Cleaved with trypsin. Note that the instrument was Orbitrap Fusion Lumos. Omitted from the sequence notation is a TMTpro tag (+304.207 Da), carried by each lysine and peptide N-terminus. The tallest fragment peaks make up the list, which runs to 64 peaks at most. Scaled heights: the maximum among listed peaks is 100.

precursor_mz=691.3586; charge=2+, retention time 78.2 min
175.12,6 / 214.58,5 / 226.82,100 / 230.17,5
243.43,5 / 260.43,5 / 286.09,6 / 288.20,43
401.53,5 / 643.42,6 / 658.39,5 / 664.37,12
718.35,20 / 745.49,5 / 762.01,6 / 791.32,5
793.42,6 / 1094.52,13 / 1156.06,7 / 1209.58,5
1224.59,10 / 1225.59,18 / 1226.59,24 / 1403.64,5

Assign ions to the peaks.
175.12 = y1 | 288.20 = y2 | 718.35 = y5 | 664.37 = b3 | 793.42 = b4 | 1094.52 = b6

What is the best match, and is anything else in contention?
MLDEWDLR (fairly confident)

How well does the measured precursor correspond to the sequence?
We calculate m/z 691.3589, so the error is -0.4 ppm.

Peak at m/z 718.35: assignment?
m/z 718.35 is assigned as y5, that is, the last 5 residues (EWDLR), charge 1+.